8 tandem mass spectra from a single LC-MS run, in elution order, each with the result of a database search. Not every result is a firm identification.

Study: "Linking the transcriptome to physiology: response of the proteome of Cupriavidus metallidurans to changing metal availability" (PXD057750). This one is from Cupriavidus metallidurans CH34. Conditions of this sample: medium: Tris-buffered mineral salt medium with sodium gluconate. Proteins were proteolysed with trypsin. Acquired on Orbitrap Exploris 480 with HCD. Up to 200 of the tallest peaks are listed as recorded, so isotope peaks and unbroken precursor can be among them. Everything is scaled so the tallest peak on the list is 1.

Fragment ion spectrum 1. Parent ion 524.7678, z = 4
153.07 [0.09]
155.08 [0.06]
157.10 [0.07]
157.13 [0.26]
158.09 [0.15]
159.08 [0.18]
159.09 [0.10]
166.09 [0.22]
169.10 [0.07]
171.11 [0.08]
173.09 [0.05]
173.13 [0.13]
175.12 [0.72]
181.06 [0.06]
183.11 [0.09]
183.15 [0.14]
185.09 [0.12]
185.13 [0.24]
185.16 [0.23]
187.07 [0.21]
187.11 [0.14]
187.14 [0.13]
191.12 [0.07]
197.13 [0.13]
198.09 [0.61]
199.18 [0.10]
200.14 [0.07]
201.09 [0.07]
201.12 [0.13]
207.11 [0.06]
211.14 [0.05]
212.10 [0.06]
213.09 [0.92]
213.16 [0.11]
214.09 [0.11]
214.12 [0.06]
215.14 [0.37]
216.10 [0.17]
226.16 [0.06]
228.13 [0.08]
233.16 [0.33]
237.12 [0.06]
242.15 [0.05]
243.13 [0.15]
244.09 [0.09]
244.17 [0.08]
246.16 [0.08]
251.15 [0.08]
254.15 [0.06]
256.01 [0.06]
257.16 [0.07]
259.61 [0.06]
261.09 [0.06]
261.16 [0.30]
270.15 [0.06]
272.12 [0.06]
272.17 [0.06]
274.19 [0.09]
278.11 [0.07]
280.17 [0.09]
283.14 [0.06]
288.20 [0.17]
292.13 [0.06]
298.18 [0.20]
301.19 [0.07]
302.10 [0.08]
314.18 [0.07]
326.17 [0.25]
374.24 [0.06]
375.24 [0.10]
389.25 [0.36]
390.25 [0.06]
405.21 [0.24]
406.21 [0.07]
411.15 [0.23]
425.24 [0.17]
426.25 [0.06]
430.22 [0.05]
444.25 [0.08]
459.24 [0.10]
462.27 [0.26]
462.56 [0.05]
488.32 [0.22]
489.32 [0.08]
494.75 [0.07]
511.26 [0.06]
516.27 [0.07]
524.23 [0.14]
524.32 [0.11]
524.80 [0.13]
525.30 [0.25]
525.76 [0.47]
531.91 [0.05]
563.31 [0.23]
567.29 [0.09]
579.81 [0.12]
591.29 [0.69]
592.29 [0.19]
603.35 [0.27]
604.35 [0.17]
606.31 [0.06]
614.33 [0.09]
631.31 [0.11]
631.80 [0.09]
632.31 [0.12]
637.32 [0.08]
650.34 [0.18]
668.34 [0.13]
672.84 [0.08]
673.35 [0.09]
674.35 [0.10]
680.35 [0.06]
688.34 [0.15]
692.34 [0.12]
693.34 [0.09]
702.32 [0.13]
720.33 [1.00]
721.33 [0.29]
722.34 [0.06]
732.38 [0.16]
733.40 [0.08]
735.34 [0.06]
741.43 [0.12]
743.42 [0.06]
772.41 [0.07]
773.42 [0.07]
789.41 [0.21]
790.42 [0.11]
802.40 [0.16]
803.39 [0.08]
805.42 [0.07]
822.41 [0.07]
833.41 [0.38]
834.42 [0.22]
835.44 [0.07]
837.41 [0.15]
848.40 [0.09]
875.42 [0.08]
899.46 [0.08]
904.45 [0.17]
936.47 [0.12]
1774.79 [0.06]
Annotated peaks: 175.12 (y1), 274.19 (y2), 375.24 (y3), 462.27 (y4), 563.31 (y5), 650.34 (y6), 835.44 (y8), 261.16 (b2), 374.24 (b3), 567.29 (b9²⁺), 631.31 (b10²⁺), 688.34 (b11²⁺), 459.24 (b11³⁺), 158.09 (y1-NH3), 257.16 (y2-NH3), 444.25 (y4-H2O), 233.16 (a2)
Ranking:
1. IFILHADH[Carbamidomethyl]EQNASTSTVR (confidence 25%)
2. IFILH[Carbamidomethyl]ADHEQNASTSTVR (confidence 25%)
3. [Carbamidomethyl]-IFILHADHEQNASTSTVR (confidence 15%)

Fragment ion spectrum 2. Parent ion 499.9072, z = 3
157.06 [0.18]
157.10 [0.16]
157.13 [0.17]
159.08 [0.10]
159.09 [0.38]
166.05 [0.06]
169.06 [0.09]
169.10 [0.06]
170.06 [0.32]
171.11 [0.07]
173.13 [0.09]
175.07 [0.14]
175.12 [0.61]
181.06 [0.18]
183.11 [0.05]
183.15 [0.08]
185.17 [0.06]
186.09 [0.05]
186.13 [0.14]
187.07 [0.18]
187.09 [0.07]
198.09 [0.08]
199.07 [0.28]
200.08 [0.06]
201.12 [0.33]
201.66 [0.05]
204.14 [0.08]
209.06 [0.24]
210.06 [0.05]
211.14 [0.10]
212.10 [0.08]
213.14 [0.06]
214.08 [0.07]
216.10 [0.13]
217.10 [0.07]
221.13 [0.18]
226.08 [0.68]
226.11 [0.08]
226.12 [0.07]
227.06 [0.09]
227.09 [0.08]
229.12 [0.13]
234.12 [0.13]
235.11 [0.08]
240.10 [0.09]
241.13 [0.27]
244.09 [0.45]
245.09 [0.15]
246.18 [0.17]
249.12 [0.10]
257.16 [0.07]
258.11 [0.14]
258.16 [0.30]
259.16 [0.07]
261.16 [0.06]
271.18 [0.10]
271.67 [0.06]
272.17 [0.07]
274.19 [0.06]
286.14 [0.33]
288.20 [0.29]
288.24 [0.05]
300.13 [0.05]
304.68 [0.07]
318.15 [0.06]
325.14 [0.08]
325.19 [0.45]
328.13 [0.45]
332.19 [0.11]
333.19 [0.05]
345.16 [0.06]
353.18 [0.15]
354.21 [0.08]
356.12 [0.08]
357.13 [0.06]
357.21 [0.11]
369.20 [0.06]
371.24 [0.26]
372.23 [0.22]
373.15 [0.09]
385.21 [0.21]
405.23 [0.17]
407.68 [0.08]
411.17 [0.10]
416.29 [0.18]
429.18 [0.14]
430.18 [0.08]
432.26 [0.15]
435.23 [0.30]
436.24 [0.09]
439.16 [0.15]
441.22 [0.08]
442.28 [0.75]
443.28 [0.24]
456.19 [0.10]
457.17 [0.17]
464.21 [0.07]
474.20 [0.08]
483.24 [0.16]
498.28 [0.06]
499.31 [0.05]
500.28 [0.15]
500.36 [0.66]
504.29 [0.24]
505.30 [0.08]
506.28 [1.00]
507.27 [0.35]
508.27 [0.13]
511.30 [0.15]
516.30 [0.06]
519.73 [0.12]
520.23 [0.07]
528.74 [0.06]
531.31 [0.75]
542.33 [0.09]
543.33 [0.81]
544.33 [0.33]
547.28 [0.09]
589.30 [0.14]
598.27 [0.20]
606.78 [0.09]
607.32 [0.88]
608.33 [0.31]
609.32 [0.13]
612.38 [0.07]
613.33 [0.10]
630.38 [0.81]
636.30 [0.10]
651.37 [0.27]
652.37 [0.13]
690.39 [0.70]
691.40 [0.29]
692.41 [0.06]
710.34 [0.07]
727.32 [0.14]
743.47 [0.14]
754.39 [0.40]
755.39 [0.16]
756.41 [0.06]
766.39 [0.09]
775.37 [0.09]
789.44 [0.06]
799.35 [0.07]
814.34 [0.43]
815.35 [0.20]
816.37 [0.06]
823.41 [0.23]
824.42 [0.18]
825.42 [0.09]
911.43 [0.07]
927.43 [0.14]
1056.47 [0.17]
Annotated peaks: 175.12 (y1), 369.20 (y2), 483.24 (y3), 598.27 (y4), 727.32 (y5), 814.34 (y6), 407.68 (y6²⁺), 927.43 (y7), 464.21 (y7²⁺), 1056.47 (y8), 528.74 (y8²⁺), 606.78 (y10²⁺), 519.73 (y8-H2O²⁺), 520.23 (y8-NH3²⁺), 258.16 (a2), 159.09 (Imm-W), 259.16 (a2 isotope), 815.35 (y6 isotope)
Ranking:
1. WVGVELSEDNH[Carbamidomethyl]R (confidence 40%)

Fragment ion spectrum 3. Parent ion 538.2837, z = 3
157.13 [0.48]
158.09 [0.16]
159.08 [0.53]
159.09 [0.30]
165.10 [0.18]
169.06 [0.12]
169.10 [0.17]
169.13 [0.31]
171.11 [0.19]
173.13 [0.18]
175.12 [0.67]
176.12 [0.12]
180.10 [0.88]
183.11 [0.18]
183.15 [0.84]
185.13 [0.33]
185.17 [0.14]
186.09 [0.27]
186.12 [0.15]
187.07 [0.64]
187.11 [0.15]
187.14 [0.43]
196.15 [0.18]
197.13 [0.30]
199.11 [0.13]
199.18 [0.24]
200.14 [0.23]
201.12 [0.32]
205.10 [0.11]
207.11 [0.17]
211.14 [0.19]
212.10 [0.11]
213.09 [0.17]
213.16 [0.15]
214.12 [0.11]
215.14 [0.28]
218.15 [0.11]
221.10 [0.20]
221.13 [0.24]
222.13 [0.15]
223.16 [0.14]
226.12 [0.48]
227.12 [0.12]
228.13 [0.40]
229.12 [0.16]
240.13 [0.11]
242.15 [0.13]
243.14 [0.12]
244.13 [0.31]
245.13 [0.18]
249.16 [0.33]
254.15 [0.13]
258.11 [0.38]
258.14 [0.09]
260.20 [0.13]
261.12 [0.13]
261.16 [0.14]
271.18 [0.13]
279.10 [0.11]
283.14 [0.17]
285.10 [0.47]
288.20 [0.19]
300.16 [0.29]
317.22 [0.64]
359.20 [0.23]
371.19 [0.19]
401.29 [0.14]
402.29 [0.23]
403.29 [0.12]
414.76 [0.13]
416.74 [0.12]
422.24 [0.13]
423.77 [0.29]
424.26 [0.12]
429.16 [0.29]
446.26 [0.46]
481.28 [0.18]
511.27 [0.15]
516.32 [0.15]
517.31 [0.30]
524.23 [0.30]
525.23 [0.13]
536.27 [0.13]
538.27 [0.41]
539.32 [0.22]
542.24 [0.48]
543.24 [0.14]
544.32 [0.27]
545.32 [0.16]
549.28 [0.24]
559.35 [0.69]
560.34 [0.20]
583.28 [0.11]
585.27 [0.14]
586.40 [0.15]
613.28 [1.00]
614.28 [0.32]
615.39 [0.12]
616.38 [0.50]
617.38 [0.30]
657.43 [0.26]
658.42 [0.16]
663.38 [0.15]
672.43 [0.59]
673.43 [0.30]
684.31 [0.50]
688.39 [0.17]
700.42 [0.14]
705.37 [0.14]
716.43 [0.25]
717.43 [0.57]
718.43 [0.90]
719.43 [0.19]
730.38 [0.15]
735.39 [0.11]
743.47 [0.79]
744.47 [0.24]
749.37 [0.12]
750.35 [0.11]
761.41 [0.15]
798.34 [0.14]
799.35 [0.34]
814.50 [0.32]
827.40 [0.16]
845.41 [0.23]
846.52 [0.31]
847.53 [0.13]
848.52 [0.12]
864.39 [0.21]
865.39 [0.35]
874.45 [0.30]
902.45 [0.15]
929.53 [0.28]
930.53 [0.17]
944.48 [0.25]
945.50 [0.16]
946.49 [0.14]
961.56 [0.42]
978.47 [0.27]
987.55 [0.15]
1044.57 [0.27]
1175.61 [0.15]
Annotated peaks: 260.20 (y2), 317.22 (y3), 446.26 (y4), 559.35 (y5), 672.43 (y6), 743.47 (y7), 814.50 (y8), 929.53 (y9), 285.10 (b2), 429.16 (b4), 542.24 (b5), 613.28 (b6), 684.31 (b7), 799.35 (b8), 221.10 (b2-CH4SO), 524.23 (b5-H2O), 549.28 (b6-CH4SO), 240.13 (internal GSL-H2O), 258.11 (internal AAN[Deamidated]), 258.14 (internal GSL), 300.16 (internal LEG), 543.24 (b5 isotope), 614.28 (b6 isotope), 744.47 (y7 isotope), 930.53 (y9 isotope)
Ranking:
1. M[Oxidation]HGSLAAN[Deamidated]AALLEGIK (confidence 90%)

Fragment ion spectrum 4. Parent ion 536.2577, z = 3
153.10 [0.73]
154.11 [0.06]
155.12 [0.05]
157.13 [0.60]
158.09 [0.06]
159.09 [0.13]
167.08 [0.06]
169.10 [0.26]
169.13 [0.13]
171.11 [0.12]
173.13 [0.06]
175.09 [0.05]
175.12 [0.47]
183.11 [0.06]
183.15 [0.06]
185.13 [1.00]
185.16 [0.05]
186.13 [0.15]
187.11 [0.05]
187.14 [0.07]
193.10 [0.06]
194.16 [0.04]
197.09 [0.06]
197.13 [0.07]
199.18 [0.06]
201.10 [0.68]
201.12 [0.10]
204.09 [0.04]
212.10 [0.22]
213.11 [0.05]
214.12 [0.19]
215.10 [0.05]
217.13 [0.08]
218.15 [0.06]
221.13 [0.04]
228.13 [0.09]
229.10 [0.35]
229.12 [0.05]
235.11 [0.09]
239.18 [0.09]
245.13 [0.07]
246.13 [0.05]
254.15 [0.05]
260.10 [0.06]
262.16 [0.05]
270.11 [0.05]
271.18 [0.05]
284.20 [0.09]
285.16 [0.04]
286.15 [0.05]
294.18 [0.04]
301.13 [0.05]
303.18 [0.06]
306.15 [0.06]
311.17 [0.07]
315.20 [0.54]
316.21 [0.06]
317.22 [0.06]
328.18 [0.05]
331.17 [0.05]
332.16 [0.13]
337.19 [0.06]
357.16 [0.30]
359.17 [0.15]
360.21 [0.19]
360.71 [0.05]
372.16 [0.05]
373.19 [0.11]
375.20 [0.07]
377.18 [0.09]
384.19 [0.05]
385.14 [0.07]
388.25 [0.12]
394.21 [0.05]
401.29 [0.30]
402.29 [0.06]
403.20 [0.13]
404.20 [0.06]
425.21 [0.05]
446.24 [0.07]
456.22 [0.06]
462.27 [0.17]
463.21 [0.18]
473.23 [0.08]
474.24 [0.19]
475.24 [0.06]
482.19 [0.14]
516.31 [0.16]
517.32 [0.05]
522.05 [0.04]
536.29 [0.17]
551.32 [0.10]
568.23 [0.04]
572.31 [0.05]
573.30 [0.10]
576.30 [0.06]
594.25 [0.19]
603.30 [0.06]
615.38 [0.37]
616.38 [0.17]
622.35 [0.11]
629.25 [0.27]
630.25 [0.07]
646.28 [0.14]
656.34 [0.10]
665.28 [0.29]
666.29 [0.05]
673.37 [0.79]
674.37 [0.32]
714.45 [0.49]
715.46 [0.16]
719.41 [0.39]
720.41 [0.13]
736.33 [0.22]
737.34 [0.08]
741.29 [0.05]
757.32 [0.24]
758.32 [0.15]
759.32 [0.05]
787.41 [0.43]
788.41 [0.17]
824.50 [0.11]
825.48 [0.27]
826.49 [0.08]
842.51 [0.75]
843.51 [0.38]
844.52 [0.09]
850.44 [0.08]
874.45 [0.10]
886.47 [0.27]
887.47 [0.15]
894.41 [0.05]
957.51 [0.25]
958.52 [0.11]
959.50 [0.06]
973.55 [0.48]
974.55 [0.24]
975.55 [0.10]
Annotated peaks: 317.22 (y3), 388.25 (y4), 551.32 (y5), 622.35 (y6), 719.41 (y7), 360.21 (y7²⁺), 850.44 (y8), 385.14 (b4), 482.19 (b5), 629.25 (b6), 757.32 (b7), 603.30 (y11-NH3²⁺), 360.71 (y7²⁺ isotope), 630.25 (b6 isotope), 720.41 (y7 isotope), 758.32 (b7 isotope), 759.32 (b7 2nd isotope)
Ranking:
1. DPN[Deamidated]GPFQMPAYAAVK (confidence 85%)

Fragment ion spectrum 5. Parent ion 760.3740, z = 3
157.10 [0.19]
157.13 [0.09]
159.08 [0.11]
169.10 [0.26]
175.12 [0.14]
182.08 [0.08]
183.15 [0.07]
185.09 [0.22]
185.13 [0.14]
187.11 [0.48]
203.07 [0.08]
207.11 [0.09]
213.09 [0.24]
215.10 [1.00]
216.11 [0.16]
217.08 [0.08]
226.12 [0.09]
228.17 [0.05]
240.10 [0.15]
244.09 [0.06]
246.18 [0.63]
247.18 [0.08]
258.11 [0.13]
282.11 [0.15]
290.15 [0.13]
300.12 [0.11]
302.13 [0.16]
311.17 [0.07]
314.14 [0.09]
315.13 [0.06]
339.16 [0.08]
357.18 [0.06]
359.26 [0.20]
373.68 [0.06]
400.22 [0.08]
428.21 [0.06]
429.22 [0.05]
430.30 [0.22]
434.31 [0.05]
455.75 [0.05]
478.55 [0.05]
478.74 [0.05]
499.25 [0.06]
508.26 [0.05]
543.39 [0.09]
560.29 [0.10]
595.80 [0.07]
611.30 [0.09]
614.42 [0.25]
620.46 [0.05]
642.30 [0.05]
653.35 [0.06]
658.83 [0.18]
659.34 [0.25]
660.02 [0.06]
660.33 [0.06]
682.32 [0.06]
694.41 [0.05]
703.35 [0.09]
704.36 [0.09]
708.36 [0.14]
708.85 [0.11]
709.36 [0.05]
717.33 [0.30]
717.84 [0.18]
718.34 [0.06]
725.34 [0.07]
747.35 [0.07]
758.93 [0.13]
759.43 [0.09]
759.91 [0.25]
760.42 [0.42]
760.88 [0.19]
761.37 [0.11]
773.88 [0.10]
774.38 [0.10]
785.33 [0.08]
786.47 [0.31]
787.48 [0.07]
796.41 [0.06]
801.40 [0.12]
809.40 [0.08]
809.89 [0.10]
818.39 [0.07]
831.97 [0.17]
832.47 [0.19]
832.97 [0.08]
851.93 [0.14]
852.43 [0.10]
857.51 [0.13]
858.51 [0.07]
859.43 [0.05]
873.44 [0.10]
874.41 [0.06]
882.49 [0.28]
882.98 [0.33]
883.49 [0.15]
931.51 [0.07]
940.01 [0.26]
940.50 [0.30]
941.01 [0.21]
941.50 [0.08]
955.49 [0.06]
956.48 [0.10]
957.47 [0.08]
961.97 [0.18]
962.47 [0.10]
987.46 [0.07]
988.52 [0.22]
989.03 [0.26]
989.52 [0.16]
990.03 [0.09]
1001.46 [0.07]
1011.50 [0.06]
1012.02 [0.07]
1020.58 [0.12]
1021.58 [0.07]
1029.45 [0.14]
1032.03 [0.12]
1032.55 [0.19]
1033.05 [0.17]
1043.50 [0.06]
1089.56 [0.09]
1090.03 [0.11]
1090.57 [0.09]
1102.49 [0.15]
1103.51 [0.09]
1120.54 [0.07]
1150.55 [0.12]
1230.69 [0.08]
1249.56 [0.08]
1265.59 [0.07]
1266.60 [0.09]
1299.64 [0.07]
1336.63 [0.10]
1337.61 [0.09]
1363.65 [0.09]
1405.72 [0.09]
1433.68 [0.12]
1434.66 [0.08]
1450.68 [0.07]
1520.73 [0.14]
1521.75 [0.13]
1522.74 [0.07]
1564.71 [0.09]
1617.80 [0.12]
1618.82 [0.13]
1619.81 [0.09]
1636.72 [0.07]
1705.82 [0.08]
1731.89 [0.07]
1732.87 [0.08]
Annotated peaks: 175.12 (y1), 290.15 (y2), 1120.54 (y9), 658.83 (y11²⁺), 708.36 (y12²⁺), 801.40 (y13²⁺), 851.93 (y14²⁺), 961.97 (y16²⁺), 1011.50 (y17²⁺), 258.11 (b2), 357.18 (b3), 1299.64 (y11-NH3), 240.10 (b2-H2O), 339.16 (b3-H2O), 1433.68 (b12-H2O), 1434.66 (b12-NH3), 659.34 (y11²⁺ isotope), 708.85 (y12²⁺ isotope), 709.36 (y12²⁺ 2nd isotope), 852.43 (y14²⁺ isotope), 962.47 (y16²⁺ isotope)
Ranking:
1. EQVGYTWVPVEYGPIRN[Deamidated]DR (confidence 80%)

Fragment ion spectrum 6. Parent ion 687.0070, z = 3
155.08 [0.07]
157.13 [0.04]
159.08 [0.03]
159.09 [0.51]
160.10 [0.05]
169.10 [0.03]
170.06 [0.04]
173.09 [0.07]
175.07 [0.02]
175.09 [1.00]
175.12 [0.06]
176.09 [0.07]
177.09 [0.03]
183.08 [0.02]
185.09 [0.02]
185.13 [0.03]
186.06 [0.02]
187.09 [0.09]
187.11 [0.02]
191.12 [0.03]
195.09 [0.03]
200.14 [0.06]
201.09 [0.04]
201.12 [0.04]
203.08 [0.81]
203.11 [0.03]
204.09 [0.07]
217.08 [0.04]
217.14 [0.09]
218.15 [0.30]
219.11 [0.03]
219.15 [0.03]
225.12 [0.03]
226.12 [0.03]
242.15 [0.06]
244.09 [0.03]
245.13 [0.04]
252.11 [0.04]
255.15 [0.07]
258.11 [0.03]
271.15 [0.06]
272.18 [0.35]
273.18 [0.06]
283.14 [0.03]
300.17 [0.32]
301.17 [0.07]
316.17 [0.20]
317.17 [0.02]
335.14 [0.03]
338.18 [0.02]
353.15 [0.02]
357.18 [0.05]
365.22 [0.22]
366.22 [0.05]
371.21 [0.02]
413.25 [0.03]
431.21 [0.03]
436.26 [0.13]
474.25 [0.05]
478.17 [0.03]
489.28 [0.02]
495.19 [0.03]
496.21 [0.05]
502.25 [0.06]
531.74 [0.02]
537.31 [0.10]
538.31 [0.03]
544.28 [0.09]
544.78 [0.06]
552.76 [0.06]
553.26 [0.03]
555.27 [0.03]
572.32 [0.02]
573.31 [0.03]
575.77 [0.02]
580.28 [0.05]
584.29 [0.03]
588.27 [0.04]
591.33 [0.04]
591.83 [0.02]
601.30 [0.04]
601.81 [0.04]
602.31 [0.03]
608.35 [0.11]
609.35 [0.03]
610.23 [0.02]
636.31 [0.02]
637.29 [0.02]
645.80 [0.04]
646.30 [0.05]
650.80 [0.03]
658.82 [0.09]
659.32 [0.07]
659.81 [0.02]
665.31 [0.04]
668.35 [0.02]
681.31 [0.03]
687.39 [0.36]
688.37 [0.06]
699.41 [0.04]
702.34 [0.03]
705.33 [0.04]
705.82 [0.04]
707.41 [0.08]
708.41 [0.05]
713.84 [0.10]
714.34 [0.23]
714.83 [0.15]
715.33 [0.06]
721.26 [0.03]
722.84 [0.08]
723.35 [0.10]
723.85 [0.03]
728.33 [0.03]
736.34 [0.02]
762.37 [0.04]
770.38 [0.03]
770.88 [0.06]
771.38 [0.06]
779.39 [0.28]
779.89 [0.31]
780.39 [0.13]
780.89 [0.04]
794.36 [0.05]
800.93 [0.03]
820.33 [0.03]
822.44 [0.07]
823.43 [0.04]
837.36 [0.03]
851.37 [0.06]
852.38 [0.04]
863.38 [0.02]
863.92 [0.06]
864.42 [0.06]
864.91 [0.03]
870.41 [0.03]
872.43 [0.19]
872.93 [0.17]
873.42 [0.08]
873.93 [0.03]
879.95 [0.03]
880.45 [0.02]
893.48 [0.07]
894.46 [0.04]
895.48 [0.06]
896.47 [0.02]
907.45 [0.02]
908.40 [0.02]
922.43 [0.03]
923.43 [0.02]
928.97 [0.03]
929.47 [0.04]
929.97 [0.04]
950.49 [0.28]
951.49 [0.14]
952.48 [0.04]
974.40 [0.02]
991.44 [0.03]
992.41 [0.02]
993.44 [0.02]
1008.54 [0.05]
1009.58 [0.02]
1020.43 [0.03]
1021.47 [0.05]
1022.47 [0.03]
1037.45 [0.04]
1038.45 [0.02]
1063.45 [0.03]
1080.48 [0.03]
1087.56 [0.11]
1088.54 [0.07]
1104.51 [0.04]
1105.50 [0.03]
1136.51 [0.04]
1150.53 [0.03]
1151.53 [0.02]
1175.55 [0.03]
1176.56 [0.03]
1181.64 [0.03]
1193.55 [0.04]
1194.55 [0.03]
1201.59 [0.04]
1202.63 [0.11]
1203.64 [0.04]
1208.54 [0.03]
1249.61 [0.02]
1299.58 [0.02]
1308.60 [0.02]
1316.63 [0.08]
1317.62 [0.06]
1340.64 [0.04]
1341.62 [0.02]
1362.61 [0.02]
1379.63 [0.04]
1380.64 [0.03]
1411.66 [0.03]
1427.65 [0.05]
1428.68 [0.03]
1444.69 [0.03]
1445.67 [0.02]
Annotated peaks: 218.15 (y2), 365.22 (y3), 436.26 (y4), 537.31 (y5), 707.41 (y7), 822.44 (y8), 893.48 (y9), 950.49 (y10), 1087.56 (y11), 544.28 (y11²⁺), 1201.59 (y12), 601.30 (y12²⁺), 1316.63 (y13), 658.82 (y13²⁺), 1444.69 (y14), 722.84 (y14²⁺), 779.39 (y15²⁺), 872.43 (y16²⁺), 928.97 (y17²⁺), 203.08 (b2), 316.17 (b3), 502.25 (b4), 555.27 (b9²⁺), 200.14 (y2-H2O), 201.12 (y2-NH3), 1299.58 (y13-NH3), 1427.65 (y14-NH3), 713.84 (y14-H2O²⁺), 714.34 (y14-NH3²⁺), 770.38 (y15-H2O²⁺), 770.88 (y15-NH3²⁺), 863.92 (y16-NH3²⁺), 175.09 (a2), 474.25 (a4), 155.08 (internal AT-H2O), 173.09 (internal AT), 191.12 (internal AF-CO), 195.09 (internal HG), 217.14 (internal ML-CO), 219.11 (internal AF), 242.15 (internal LQ), 244.09 (internal QN[Deamidated]), 245.13 (internal ML), 252.11 (internal NH), 272.18 (internal LW-CO), 300.17 (internal LW), 357.18 (internal LQN[Deamidated]), 413.25 (internal LWL), 431.21 (internal MLW), 159.09 (Imm-W), 160.10 (Imm-W isotope), 176.09 (a2 isotope), 204.09 (b2 isotope), 219.15 (y2 isotope), 273.18 (internal LW-CO isotope), 301.17 (internal LW isotope), 317.17 (b3 isotope), 366.22 (y3 isotope), 538.31 (y5 isotope), 544.78 (y11²⁺ isotope), 601.81 (y12²⁺ isotope), 602.31 (y12²⁺ 2nd isotope), 659.32 (y13²⁺ isotope), 708.41 (y7 isotope), 714.83 (y14-NH3²⁺ isotope), 723.35 (y14²⁺ isotope), 723.85 (y14²⁺ 2nd isotope), 771.38 (y15-NH3²⁺ isotope), 779.89 (y15²⁺ isotope), 780.39 (y15²⁺ 2nd isotope), 780.89 (y15²⁺ 3rd isotope), 864.42 (y16-NH3²⁺ isotope), 872.93 (y16²⁺ isotope), 873.42 (y16²⁺ 2nd isotope), 873.93 (y16²⁺ 3rd isotope), 929.47 (y17²⁺ isotope), 929.97 (y17²⁺ 2nd isotope), 951.49 (y10 isotope)
Ranking:
1. AMLWLQN[Deamidated]NHGADVATAFAK (confidence 95%)

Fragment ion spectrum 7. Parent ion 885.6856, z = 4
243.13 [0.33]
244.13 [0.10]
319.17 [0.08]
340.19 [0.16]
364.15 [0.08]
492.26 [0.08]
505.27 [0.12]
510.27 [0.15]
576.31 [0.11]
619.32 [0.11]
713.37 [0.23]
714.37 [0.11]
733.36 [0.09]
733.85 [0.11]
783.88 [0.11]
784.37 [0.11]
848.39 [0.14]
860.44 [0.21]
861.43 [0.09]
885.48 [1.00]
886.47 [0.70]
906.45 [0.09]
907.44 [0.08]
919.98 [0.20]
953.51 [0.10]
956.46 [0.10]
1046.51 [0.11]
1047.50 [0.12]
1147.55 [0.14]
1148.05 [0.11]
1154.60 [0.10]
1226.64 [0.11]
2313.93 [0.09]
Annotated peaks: 505.27 (y5), 576.31 (y6), 713.37 (y7), 860.44 (y8), 1046.51 (y10), 1147.55 (y11), 733.36 (y14²⁺), 783.88 (y15²⁺), 848.39 (y16²⁺), 510.27 (b5), 244.13 (y5-H2O²⁺), 492.26 (b5-H2O), 243.13 (internal LE), 364.15 (internal FDT), 714.37 (y7 isotope)
Ranking:
1. TLGHTPLNATFFDTLTLETGFNTDAFHASATAR at M+1 (confidence 70%)
2. TLGHTPLN[Deamidated]ATFFDTLTLETGFNTDAFHASATAR (confidence 20%)

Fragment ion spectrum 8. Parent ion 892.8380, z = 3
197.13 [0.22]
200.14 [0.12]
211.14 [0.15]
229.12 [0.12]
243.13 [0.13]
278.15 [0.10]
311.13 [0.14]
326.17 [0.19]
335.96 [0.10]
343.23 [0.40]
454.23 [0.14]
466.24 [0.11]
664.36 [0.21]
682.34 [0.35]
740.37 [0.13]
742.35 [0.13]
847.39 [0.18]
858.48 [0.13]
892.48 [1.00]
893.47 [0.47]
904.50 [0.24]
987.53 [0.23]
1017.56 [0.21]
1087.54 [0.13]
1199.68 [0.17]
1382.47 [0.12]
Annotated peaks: 343.23 (y3), 858.48 (y8), 987.53 (y9), 1199.68 (y11), 904.50 (b8), 1017.56 (b9)
Ranking:
1. RDFTAISLLGTSTIVLEVSESLPVK at M+1 (confidence 90%)